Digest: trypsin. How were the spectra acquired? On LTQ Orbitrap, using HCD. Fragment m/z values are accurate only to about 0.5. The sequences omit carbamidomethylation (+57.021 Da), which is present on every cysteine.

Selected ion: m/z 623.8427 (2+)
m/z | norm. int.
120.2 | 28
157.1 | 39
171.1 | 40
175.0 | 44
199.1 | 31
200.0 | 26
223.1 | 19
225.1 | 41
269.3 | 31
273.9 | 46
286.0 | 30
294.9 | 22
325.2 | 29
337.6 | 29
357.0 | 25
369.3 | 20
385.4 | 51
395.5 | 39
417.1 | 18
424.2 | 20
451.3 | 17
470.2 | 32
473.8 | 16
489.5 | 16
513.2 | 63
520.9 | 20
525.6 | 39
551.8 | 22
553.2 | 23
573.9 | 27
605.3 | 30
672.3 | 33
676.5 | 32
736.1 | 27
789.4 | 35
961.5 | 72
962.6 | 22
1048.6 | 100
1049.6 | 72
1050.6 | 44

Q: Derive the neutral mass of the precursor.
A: Mass (neutral) 1245.671 Da, computed as (m/z − 1.00728) × 2.

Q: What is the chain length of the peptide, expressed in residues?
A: Number of residues: 11.

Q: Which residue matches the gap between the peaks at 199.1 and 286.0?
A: The observed gap, 86.9, agrees with the residue mass of serine (S), 87.0.

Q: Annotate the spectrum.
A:
* 175.0 = y1 +R
* 385.4 = y3 +PL
* 513.2 = y4 +K
* 676.5 = y5 +Y
* 789.4 = y6 +L
* 395.5 = y6^2+
* 961.5 = y8 +GD
* 1048.6 = y9 +S
* 199.1 = b2 +TP
* 286.0 = b3 +S
* 157.1 = y1-H2O
* 325.2 = b4-H2O
* 553.2 = b6-H2O
* 171.1 = a2
* 962.6 = y8 M+1
* 1049.6 = y9 M+1

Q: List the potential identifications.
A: TPSGDLYKPLR (confidence 0.99)

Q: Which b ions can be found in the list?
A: b2 and b3.